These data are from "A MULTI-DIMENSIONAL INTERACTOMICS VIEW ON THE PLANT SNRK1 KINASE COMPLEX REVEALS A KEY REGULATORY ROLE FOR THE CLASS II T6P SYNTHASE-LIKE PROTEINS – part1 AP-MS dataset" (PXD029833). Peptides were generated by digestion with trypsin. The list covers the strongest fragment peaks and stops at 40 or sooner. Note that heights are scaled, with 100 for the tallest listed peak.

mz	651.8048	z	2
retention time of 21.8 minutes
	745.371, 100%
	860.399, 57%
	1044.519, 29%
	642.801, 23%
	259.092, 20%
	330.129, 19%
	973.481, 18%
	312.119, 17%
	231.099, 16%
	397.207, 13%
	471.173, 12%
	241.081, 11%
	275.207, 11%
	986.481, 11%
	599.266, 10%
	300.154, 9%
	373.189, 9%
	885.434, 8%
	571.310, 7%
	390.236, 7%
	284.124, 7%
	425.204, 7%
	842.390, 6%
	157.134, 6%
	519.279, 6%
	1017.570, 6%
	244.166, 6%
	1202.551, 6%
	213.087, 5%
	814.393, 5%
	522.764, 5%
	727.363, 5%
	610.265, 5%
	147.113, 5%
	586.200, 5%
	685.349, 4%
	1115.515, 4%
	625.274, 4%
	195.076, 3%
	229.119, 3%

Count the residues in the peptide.
11 residues long.

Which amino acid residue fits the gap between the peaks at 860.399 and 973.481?
A residue mass of 113.084, that of leucine or isoleucine (L/I), matches the observed gap of 113.082.

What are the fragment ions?
y1 = 147.11; y2 = 275.21; y3 = 390.24; y4 = 519.28; y6 = 745.37; y6^2 = 373.19; y7 = 860.40; y8 = 973.48; y9 = 1044.52; y9^2 = 522.76; b2 = 259.09; b3 = 330.13; y6-18 = 727.36; y7-18 = 842.39; b2-18 = 241.08; b3-18 = 312.12; b4-18 = 425.20; a2 = 231.10; p-18^2 = 642.80; internal DP = 213.09; internal ID = 229.12; internal AID = 300.15; internal AIDP = 397.21; internal DPEE = 471.17; internal PEEDK = 599.27

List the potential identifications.
EEAIDPEEDKK
Match probability: 99%